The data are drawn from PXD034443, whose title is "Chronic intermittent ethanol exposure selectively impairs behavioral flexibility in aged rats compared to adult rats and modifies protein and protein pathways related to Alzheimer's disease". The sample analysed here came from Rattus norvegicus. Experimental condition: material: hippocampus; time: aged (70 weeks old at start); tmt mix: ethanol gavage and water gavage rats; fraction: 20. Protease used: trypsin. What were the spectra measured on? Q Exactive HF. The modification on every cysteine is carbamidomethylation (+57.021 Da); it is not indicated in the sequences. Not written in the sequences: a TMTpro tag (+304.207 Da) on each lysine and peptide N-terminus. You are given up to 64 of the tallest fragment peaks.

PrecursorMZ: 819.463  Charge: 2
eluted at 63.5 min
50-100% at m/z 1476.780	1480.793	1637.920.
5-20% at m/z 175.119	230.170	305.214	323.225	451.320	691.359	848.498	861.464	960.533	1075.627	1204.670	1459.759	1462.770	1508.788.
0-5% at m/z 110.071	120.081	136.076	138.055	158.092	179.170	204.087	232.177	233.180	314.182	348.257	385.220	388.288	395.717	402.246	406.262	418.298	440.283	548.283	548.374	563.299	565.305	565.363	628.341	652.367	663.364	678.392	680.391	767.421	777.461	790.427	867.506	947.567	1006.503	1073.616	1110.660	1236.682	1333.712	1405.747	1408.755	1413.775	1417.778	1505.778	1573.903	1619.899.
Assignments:
- 136.08: immonium Y
- 158.09: y1-NH3+
- 175.12: y1+
- 305.21: whole tag
- 314.18: y3-NH3+
- 385.22: y4-NH3+
- 402.25: y4+
- 406.26: a1+
- 548.28: y5-NH3+
- 563.30: b2+
- 565.31: y5+
- 663.36: a3+
- 678.39: y6+
- 691.36: b3+
- 777.46: y7+
- 790.43: b4+
- 848.50: y8+
- 861.46: b5+
- 947.57: y9+
- 960.53: b6+
- 1073.62: b7+
- 1075.63: y10+
- 1204.67: y11+
- 1236.68: b8+
- 1637.92: precursor+
Likeliest peptide: EEQVAVIYAGVR
Assignment confidence: 99%
Elemental formula: C67[13C]7H121N17[15N]2O22
Monoisotopic mass: 1636.9109 Da
Backbone bonds with an ion: 9 of 11
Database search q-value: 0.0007
Order not shown by the fragments: A9-V11